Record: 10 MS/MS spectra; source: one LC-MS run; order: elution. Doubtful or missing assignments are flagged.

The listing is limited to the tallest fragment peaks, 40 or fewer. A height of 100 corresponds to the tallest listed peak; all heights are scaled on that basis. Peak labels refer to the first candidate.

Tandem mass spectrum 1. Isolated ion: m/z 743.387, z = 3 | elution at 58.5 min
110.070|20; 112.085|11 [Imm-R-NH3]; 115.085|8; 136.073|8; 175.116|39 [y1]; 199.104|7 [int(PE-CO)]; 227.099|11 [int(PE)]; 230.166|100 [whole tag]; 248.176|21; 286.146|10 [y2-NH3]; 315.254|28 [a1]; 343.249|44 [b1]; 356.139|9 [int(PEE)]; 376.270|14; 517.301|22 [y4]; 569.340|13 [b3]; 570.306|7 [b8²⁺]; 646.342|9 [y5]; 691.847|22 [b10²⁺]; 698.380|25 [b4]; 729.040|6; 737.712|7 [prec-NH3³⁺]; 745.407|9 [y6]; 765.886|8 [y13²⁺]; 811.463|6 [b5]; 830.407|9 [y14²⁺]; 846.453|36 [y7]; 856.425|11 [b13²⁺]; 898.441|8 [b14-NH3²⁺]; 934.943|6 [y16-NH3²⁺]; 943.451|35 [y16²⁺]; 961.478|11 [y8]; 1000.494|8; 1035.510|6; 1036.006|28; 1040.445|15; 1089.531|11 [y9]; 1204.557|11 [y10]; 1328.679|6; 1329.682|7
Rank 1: (+229.16)-LPEELGRDQN(+0.98)TVETLQR (confidence 99%)

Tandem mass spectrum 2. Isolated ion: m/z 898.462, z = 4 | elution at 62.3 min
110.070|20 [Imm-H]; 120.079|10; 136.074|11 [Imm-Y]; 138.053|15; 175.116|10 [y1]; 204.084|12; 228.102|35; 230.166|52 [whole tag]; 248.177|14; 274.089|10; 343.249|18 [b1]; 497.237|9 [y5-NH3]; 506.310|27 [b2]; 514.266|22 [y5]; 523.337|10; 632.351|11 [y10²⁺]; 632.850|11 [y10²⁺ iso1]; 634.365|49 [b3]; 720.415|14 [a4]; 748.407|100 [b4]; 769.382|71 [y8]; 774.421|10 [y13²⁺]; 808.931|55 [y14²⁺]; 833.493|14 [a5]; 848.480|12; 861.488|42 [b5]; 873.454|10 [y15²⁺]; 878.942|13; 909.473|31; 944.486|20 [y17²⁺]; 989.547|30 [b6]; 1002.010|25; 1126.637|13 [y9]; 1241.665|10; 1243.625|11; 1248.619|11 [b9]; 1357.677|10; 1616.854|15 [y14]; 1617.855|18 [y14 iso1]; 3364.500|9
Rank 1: (+229.16)-IYQNIQDGSLDLNAAES(-18.01)GVQHK(+229.16)PSAPQGGR (confidence 90%)

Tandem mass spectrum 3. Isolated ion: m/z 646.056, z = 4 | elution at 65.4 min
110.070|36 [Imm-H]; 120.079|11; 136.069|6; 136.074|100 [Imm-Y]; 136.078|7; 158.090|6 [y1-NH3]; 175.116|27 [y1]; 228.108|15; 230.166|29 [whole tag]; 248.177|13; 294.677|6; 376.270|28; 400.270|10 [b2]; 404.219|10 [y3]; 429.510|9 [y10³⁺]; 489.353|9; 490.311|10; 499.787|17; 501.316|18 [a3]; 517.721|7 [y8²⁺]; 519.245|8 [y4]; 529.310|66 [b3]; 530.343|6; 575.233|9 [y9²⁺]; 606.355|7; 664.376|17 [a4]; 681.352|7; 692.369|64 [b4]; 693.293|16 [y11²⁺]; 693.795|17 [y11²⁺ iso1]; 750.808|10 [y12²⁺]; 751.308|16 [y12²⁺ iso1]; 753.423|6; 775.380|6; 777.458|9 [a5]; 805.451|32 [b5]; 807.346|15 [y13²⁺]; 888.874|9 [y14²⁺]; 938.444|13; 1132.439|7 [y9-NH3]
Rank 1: (+229.16)-GLEYLYLN(+0.98)VHDEDRDDQTR (confidence 90%)

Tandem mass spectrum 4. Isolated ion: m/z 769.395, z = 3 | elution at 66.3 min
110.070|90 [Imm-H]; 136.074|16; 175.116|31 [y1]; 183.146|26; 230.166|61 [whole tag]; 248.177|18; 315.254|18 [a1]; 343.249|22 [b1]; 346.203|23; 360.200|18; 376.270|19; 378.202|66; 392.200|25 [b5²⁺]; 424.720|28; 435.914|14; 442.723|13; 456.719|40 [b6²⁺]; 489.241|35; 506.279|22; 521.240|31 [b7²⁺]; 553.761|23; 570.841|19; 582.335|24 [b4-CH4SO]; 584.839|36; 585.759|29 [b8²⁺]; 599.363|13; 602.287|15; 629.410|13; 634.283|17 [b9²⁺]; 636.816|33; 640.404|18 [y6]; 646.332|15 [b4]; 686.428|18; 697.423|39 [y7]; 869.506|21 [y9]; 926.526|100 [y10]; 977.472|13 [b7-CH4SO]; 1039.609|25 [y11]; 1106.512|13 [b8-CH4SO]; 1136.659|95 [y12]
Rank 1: (+229.16)-IS(-18.01)M(+15.99)SHEEEPLGTAGPLALAR (confidence 45%); alternatively (+229.16)-ISM(+15.99)S(-18.01)HEEEPLGTAGPLALAR (confidence 45%)
Positional isomers that this scan does not fully resolve.

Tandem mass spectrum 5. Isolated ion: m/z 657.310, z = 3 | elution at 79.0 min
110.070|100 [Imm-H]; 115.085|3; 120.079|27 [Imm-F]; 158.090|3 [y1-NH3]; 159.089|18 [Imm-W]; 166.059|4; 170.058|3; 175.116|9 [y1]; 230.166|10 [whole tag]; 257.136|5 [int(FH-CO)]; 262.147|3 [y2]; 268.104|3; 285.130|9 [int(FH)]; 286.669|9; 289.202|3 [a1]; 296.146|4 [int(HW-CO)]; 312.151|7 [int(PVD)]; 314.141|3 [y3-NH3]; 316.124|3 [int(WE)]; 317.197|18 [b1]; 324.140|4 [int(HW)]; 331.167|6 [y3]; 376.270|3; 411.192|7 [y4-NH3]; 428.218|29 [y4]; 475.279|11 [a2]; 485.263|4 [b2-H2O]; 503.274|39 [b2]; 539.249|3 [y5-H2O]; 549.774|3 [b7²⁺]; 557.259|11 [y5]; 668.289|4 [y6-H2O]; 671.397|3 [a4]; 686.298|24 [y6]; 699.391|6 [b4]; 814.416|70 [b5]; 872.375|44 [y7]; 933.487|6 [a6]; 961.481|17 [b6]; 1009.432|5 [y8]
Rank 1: (+229.16)-SWPVDFHWEEPS(-18.01)SR (confidence 80%); alternatively (+229.16)-SWPVDFHWEEPSS(-18.01)R (confidence 5%)
Positional isomers that this scan does not fully resolve.

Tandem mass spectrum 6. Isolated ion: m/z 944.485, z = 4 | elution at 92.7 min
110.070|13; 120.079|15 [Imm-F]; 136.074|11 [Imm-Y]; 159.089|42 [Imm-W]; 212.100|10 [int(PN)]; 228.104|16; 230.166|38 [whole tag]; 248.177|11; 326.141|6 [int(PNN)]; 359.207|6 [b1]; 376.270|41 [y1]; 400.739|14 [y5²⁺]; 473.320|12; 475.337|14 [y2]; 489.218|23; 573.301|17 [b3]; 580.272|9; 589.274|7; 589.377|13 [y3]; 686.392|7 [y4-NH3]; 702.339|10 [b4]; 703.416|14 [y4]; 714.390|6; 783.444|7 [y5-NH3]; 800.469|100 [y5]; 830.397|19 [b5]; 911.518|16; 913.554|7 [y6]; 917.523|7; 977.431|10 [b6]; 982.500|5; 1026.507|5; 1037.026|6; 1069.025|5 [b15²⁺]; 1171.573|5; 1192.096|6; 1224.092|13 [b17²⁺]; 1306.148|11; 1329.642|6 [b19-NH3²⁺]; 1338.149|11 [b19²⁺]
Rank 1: (+229.16)-EVDEQM(+15.99)LSVQSK(+229.16)NSSYFVEWIPNNVK(+229.16) as its M+1 isotope (confidence 99%)

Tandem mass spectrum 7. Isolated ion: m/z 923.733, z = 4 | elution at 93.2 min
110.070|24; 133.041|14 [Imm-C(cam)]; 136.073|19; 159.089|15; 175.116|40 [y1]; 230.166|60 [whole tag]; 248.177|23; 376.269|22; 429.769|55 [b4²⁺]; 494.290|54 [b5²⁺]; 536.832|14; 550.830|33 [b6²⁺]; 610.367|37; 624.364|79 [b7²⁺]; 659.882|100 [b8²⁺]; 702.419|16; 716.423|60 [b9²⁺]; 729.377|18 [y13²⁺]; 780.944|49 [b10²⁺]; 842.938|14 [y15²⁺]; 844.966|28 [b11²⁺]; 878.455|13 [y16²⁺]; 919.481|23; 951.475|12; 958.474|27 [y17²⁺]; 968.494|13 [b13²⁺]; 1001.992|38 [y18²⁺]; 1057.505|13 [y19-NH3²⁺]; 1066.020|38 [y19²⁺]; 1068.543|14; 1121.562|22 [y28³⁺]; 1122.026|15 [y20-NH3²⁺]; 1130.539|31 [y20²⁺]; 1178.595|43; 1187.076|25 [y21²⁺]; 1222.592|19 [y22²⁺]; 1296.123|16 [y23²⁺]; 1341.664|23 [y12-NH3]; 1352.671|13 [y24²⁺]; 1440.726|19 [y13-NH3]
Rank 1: (+229.16)-VGK(+229.16)DELFALEQSC(+57.02)AQVVLQAANERNVSTR as its M+1 isotope (confidence 90%)

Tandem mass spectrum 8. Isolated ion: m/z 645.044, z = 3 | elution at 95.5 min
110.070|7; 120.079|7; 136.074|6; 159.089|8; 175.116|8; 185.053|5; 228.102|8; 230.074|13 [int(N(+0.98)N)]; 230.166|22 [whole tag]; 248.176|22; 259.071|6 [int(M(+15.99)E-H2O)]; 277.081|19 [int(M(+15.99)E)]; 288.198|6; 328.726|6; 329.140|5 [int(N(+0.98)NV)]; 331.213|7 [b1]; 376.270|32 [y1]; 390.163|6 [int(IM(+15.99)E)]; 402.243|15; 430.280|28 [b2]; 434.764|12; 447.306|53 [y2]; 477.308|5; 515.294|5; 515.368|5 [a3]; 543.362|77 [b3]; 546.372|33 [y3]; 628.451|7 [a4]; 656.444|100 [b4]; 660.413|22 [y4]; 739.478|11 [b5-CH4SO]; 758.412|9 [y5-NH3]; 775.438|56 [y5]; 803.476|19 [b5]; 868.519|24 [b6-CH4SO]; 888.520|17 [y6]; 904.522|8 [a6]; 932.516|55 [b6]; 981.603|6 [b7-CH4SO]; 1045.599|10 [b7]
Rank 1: (+229.16)-TVLIM(+15.99)ELIN(+0.98)NVAK(+229.16) (confidence 95%)

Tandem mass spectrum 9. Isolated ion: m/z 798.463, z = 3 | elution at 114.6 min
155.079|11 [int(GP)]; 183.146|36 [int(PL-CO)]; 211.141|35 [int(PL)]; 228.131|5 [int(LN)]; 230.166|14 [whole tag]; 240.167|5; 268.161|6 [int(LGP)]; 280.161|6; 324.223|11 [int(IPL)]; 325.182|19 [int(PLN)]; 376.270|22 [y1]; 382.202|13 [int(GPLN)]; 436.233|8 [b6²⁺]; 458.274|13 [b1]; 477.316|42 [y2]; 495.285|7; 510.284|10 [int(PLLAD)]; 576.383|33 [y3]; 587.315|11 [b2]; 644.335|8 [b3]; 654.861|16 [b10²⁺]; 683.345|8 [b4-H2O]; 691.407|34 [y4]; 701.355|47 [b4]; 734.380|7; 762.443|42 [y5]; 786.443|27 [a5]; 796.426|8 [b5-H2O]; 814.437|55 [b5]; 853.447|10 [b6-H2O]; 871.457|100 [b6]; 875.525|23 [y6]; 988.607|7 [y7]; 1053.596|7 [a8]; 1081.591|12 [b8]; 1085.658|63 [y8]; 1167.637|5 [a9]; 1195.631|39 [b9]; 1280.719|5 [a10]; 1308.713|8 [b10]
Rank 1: (+229.16)-K(+100.02)EGGLGPLNIPLLADVTK(+229.16) (confidence 90%)

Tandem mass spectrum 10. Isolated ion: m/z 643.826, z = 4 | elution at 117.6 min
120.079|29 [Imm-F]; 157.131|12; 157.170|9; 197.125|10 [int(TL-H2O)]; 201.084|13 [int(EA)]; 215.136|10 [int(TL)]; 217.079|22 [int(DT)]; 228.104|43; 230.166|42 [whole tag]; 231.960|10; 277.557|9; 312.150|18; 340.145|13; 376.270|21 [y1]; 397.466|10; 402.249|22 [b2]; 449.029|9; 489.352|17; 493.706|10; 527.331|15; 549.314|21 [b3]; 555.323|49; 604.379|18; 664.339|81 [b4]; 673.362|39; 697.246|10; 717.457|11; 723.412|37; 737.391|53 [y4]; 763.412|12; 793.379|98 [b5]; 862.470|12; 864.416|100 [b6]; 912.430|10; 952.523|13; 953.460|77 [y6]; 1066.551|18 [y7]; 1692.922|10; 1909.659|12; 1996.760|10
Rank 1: (+229.16)-TAFDEAIAELDTLSEES(-18.01)YK(+229.16) (confidence 55%); alternatively (+229.16)-TAFDEAIAELDTLSEE(-18.01)SYK(+229.16) (confidence 25%); alternatively (+229.16)-TAFDEAIAELDTLS(-18.01)EESYK(+229.16) (confidence 10%)
Positional isomers that this scan does not fully resolve.

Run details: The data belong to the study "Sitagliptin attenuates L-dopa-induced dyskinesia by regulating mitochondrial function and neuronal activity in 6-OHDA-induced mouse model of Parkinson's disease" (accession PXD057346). The sample originates from Mus musculus. The study tests whether sitagliptin, an antidiabetic drug, reduces L-dopa-induced dyskinesia in a mouse model of Parkinson's disease made by unilateral 6-OHDA lesion. Lesioned mice received L-dopa with vehicle or with sitagliptin for 11 days, and striatal proteomes were compared by TMT 11-plex labelling with high-pH fractionation. Sample conditions: run type: fraction series; material: striatum; mixed conditions: vehicle + L-dopa and sitagliptin + L-dopa; fraction: fraction 09. Cleaved with trypsin. Recorded with HCD fragmentation (instrument: Orbitrap Exploris 240).